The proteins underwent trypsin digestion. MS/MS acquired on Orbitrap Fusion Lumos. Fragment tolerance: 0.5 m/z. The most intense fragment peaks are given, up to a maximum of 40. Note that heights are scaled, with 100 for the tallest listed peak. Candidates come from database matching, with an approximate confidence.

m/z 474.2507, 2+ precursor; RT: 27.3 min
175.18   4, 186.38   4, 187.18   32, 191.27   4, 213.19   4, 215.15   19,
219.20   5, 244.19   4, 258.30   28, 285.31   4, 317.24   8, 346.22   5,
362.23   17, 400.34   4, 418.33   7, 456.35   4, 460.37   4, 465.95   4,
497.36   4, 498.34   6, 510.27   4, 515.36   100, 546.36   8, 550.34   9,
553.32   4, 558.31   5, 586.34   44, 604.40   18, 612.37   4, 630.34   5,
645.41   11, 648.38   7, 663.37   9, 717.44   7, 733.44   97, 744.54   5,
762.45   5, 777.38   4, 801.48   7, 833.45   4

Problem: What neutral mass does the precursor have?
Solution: It is 946.487 Da, since (m/z − 1.00728) × 2 gives that value.

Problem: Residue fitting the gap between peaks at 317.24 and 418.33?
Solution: The separation is 101.09, consistent with threonine (T) at residue mass 101.05.

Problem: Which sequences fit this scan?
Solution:
  DVFAPTAAR, probability 0.99

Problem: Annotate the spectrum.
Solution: 175.18 -> y1, 317.24 -> y3, 418.33 -> y4, 515.36 -> y5, 258.30 -> y5(2+), 586.34 -> y6, 733.44 -> y7, 215.15 -> b2, 362.23 -> b3, 400.34 -> y4-18, 497.36 -> y5-18, 498.34 -> y5-17, 187.18 -> a2